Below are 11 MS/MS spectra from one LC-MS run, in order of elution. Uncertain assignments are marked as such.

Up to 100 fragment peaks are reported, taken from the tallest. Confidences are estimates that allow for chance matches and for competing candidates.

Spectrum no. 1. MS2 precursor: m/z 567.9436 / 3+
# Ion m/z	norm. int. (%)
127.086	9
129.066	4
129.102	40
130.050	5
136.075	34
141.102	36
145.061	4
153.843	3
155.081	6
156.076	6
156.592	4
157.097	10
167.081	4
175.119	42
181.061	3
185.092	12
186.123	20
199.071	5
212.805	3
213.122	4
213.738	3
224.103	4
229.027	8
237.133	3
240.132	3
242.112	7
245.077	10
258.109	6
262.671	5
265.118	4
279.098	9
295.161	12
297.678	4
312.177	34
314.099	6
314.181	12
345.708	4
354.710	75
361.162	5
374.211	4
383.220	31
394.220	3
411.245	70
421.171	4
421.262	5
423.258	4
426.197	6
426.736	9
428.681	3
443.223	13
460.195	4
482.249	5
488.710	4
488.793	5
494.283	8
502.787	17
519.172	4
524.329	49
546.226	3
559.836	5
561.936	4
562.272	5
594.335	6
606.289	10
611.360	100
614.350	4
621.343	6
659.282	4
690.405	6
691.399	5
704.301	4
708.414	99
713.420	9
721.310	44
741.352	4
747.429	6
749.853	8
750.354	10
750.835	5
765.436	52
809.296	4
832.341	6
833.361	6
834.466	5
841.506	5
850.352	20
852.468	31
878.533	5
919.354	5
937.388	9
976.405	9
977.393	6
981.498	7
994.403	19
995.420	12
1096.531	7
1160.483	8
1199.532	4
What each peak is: y1 (175.119), y2 (312.177), y2(2+) (156.592), y3 (411.245), y4 (524.329), y4(2+) (262.671), y5 (611.360), y6 (708.414), y6(2+) (354.710), y7 (765.436), y7(2+) (383.220), y8 (852.468), y8(2+) (426.736), y9 (981.498), y10 (1096.531), b1 (186.123), b2 (314.181), b3 (443.223), b4 (606.289), b5 (721.310), b5(2+) (361.162), b6 (850.352), b7 (937.388), b8 (994.403), y3-NH3 (394.220), y5-NH3 (594.335), y6-H2O (690.405), y6-H2O(2+) (345.708), y7-H2O (747.429), y7-H2O(2+) (374.211), y9-H2O(2+) (482.249), y13-H2O(2+) (749.853), b3-NH3 (426.197), b6-H2O (832.341), b7-H2O(2+) (460.195), b8-H2O (976.405), b10-H2O (1160.483), parent-H2O(3+) (561.936), parent-NH3(3+) (562.272), int GP-CO (127.086), int SG (145.061), int GP (155.081), int PS-CO (157.097), int PS-H2O (167.081), int PS (185.092), int SGP-H2O (224.103), int VH (237.133), int SGP (242.112), int DE (245.077), int QE (258.109), int YD (279.098), int QEY (421.171), immonium Y (136.075), y13-H2O(2+) 13C (750.354)
Candidates:
* [Carbamidomethyl]-KQEYDESGPSIVHR: 0.60
* K[Carbamidomethyl]QEYDESGPSIVHR: 0.15
* KQE[Carbamidomethyl]YDESGPSIVHR: 0.10

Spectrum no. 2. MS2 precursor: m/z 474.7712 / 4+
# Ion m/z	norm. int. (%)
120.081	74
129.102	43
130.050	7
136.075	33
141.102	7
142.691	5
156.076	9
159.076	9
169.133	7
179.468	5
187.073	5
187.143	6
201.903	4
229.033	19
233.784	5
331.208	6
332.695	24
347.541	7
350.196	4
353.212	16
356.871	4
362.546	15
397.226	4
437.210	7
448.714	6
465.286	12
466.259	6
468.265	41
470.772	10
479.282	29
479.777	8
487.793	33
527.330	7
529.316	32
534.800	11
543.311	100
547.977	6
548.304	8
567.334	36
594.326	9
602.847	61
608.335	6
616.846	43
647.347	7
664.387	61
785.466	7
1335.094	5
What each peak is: y1 (156.076), y4 (468.265), y5 (567.334), y6 (664.387), y6(2+) (332.695), b9(2+) (479.282), b10(2+) (543.311), b10(3+) (362.546), b11(2+) (616.846), b15(3+) (547.977), b6-NH3(2+) (350.196), b9-NH3(2+) (470.772), b10-NH3(2+) (534.800), b11-NH3(2+) (608.335), immonium F (120.081)
Candidates:
* KTRSSRAGLQFPVGRVH: 0.90

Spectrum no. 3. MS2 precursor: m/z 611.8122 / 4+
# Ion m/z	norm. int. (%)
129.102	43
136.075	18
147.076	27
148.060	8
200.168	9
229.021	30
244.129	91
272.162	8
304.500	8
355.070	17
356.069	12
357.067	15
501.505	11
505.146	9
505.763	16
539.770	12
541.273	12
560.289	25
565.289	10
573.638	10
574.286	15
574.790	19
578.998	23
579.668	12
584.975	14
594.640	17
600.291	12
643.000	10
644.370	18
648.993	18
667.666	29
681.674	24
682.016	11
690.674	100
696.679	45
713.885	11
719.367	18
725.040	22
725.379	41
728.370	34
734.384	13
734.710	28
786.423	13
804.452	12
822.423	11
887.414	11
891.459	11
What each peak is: y1 (147.076), y2 (244.129), y10(2+) (565.289), y16(2+) (887.414), b7 (786.423), b9(2+) (505.763), b10(2+) (574.286), b15(2+) (822.423), b18(3+) (667.666), b19(3+) (696.679), b20(3+) (734.384), immonium Y (136.075), b10(2+) 13C (574.790)
Candidates:
* KRGSGK[Carbamidomethyl]DSHHPARTAHYGSLPQ: 0.20
* KRGSGKD[Carbamidomethyl]SHHPARTAHYGSLPQ: 0.05
* KRGSGKDSH[Carbamidomethyl]HPARTAHYGSLPQ: 0.05
* another sequence or form: 0.70

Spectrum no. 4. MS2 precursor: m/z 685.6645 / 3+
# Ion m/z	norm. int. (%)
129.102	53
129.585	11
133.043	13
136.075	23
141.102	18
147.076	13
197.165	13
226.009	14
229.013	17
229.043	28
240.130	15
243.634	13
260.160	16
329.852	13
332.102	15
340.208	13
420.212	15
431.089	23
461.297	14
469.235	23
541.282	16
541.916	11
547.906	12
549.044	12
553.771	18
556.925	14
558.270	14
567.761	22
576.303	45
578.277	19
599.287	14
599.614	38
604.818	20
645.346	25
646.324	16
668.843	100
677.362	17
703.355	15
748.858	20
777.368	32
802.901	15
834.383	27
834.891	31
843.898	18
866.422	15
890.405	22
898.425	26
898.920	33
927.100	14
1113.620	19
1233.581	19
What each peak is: y2 (147.076), y3 (260.160), b5 (645.346), b6(2+) (420.212), b9(2+) (576.303), b10(2+) (604.818), b11(2+) (668.843), b12(2+) (748.858), b13(2+) (777.368), b14(2+) (834.383), b15(2+) (898.425), int C[Carbamidomethyl]GN (332.102), immonium C(cam) (133.043), b14(2+) 13C (834.891), b15(2+) 13C (898.920)
Candidates:
* M[Oxidation]REIVH[Carbamidomethyl]IQAGQC[Carbamidomethyl]GNQIGA: 0.35
* M[Oxidation]REIVH[Carbamidomethyl]LQAGQC[Carbamidomethyl]GNQIGA: 0.35
* another sequence or form: 0.30

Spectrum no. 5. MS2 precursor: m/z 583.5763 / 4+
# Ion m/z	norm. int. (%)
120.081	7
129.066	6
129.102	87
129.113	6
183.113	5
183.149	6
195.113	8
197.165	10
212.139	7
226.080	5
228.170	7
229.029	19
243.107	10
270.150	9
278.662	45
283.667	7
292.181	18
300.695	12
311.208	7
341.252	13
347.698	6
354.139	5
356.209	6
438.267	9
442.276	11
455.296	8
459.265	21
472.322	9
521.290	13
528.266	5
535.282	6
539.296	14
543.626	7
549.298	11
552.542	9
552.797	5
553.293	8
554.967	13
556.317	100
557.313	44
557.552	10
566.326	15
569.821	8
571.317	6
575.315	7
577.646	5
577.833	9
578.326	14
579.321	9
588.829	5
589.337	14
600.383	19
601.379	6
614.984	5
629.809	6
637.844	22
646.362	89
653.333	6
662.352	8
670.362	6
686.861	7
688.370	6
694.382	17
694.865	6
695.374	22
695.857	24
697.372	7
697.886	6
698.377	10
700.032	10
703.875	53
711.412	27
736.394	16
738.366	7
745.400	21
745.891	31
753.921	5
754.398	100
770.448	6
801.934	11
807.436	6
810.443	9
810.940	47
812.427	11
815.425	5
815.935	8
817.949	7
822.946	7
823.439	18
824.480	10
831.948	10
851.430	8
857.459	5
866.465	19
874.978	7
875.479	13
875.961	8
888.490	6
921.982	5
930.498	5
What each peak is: y4 (459.265), y5 (556.317), y5(2+) (278.662), y7 (770.448), y9(2+) (521.290), y10(2+) (577.833), y11(2+) (646.362), y12(2+) (703.875), y13(2+) (754.398), y14(2+) (810.940), y15(2+) (874.978), b2 (228.170), b3 (341.252), b4 (455.296), b5(2+) (292.181), b6 (711.412), b6(2+) (356.209), b14(2+) (831.948), b14(3+) (554.967), b15(2+) (888.490), y5-NH3 (539.296), y5-NH3(2+) (270.150), y11-NH3(2+) (637.844), y12-H2O(2+) (694.865), y13-H2O(2+) (745.400), y13-NH3(2+) (745.891), y14-H2O(2+) (801.934), b4-NH3 (438.267), b5-NH3 (566.326), b5-NH3(2+) (283.667), b6-NH3 (694.382), b6-NH3(2+) (347.698), b14-H2O(2+) (822.946), b14-NH3(2+) (823.439), parent-NH3(4+) (579.321), int NQ (243.107), int TN[Deamidated]H (354.139), immonium R (129.113), y15(2+) 13C (875.479)
Candidates:
* KVLNQQLTN[Deamidated]HIRDTLPGLRN: 0.98

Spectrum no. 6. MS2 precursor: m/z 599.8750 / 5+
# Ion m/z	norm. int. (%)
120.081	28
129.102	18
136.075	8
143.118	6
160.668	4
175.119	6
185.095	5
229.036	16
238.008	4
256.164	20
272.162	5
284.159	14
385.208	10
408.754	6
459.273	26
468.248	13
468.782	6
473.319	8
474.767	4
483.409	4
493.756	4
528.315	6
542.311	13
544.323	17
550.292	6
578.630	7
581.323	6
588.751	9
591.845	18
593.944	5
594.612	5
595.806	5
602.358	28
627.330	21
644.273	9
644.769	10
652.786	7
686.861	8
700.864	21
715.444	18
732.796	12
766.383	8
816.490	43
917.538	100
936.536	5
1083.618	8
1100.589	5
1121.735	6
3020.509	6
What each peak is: y12(2+) (588.751), y13(2+) (652.786), y14(2+) (732.796), b8(2+) (493.756), b9(2+) (550.292), b11(2+) (627.330), b12(2+) (700.864), b13(2+) (766.383), y13-NH3(2+) (644.273), immonium F (120.081), y13-NH3(2+) 13C (644.769)
Candidates:
* KGSC[Carbamidomethyl]FHRIIPGFMC[Carbamidomethyl]QGGDFTRHN[Deamidated]GTGG: 0.75
* another sequence or form: 0.25

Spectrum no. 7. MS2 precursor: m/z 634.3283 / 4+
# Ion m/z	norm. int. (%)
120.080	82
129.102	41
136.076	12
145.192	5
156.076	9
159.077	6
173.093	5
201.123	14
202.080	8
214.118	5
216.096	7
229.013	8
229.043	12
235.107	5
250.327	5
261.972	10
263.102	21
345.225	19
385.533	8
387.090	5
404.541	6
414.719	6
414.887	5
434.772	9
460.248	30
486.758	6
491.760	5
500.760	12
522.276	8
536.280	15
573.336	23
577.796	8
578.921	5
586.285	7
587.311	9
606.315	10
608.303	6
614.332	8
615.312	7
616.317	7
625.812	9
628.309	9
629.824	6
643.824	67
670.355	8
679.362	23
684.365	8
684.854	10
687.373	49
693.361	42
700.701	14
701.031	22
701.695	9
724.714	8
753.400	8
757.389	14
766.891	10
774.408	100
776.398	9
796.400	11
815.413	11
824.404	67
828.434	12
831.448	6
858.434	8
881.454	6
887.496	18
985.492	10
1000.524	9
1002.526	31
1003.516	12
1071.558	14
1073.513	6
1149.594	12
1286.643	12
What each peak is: y3 (345.225), y4 (460.248), y5 (573.336), y6 (687.373), y7 (774.408), y8 (887.496), y9 (1002.526), y10 (1149.594), b8 (828.434), b8(2+) (414.719), b10 (1000.524), b10(2+) (500.760), b11 (1071.558), b11(2+) (536.280), b13(2+) (615.312), b14 (1286.643), b14(2+) (643.824), b15(2+) (693.361), b16(2+) (766.891), b17(2+) (824.404), y6-NH3 (670.355), y7-NH3 (757.389), y9-NH3 (985.492), y11-NH3(2+) (616.317), b10-H2O(2+) (491.760), b12-H2O(2+) (577.796), b13-H2O(2+) (606.315), b15-H2O(2+) (684.365), b15-NH3(2+) (684.854), b17-H2O(2+) (815.413), parent-H2O(4+) (629.824), int GT (159.077), int TA (173.093), int IS (201.123), int SN (202.080), int GGV (214.118), int GTG (216.096), int FD-CO (235.107), int FD (263.102), immonium F (120.080)
Candidates:
* KRGTGGVD[Carbamidomethyl]TAATGGVFDISNLDRLG: 0.25
* K[Carbamidomethyl]RGTGGVDTAATGGVFDISNLDRLG: 0.15
* [Carbamidomethyl]-KRGTGGVDTAATGGVFDISNLDRLG: 0.05
* another sequence or form: 0.55

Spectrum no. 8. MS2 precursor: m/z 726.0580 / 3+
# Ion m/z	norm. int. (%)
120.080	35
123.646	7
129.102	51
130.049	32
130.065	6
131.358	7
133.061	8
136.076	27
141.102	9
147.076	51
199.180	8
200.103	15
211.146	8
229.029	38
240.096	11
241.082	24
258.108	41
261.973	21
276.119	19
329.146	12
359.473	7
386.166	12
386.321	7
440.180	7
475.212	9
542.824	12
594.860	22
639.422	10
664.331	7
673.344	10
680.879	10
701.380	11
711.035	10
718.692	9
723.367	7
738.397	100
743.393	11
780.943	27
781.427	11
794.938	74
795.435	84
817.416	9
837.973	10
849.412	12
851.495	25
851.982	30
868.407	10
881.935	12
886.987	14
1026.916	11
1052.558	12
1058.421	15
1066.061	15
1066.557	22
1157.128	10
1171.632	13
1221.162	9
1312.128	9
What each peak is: y1 (147.076), y2 (276.119), y4 (475.212), y6 (701.380), b7 (639.422), b12(2+) (594.860), b14(2+) (680.879), b15(2+) (738.397), b16(2+) (794.938), b17(2+) (851.495), b18(2+) (886.987), y1-NH3 (130.049), y2-H2O (258.108), y3-H2O (386.166), y15-NH3(2+) (817.416), b3-H2O(2+) (141.102), int AQE (329.146), b16(2+) 13C (795.435)
Candidates:
* KGLGAVILVHAEN[Deamidated]GDLIAQEQ: 0.85
* another sequence or form: 0.15

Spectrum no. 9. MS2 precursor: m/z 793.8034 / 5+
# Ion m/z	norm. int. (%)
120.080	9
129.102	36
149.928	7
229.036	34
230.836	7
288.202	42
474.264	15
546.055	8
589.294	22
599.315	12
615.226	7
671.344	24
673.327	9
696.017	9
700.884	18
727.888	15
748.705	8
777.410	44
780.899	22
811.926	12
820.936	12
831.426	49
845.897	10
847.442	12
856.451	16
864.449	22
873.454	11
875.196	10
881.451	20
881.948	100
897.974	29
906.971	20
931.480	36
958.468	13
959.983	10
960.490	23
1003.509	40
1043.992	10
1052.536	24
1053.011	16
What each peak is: y2 (288.202), y4 (474.264), y5 (589.294), y12(2+) (700.884), y13(2+) (780.899), y14(2+) (831.426), y15(2+) (881.948), y16(2+) (931.480), y17(2+) (959.983), y18(2+) (1003.509), b12(2+) (671.344), b13(2+) (727.888), b14(2+) (777.410), b15(2+) (820.936), b16(2+) (856.451), b17(2+) (906.971), b20(2+) (1052.536), b15-H2O(2+) (811.926), b16-H2O(2+) (847.442), b17-H2O(2+) (897.974), b20-NH3(2+) (1043.992), immonium F (120.080)
Candidates:
* KLTTPTYGDLNHLVSATM[Oxidation]SGVTTC[Carbamidomethyl]LRFPGQLN[Deamidated]ADLR: 0.90

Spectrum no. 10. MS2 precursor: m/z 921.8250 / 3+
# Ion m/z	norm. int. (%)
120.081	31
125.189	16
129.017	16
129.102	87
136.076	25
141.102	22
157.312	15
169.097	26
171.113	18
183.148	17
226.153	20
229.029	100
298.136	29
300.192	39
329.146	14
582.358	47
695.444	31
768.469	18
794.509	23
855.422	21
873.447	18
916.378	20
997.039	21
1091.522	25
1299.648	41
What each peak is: y3 (300.192), y6 (582.358), y7 (695.444), y8 (794.509), b7 (768.469), b12 (1299.648), b16-H2O(2+) (855.422)
Candidates:
* KAQVEIVTDGEEPAEMIQVLGPKPAL isolated at M+1: 0.60
* another sequence or form: 0.40

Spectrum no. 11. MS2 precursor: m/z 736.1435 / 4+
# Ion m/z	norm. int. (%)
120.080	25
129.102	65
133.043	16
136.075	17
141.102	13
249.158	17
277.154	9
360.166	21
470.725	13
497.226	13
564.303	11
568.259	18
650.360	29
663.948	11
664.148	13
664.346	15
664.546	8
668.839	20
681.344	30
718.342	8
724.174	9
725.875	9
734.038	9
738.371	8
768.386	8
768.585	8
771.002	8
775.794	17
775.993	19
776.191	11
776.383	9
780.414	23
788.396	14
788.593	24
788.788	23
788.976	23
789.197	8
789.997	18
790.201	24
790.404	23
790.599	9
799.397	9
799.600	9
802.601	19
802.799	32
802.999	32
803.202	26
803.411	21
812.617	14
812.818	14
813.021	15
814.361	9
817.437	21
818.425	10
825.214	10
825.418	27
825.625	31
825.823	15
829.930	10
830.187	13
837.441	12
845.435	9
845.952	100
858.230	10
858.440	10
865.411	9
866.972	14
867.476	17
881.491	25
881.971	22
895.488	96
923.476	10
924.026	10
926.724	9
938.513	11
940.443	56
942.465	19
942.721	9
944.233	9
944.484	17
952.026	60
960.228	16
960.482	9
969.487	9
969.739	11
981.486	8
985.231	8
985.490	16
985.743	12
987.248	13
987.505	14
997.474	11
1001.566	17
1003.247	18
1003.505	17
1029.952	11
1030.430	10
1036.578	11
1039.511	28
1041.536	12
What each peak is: y3 (360.166), y4 (497.226), y5 (568.259), y6 (681.344), y7 (780.414), y8 (940.443), y8(2+) (470.725), y9 (1039.511), b5 (650.360), b14(2+) (845.952), b14(3+) (564.303), b15(2+) (895.488), b16(2+) (952.026), b17(2+) (1001.566), b7-H2O (858.440), b14-NH3(2+) (837.441), immonium F (120.080), immonium C(cam) (133.043)
Candidates:
* KLH[Carbamidomethyl]VDPENFRLLGNVLVC[Carbamidomethyl]VLAHHFG: 0.25
* KLHVD[Carbamidomethyl]PENFRLLGNVLVC[Carbamidomethyl]VLAHHFG: 0.10
* another sequence or form: 0.65

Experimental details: The sample analysed here came from Homo sapiens. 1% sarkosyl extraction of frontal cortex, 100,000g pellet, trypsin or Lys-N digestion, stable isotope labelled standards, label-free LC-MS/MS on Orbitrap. Recorded for this sample: material: frontal cortex; clinical group: Alzheimer's disease. Proteolysis: Lys-N. The measurements used Orbitrap Eclipse as the mass spectrometer and HCD for fragmentation.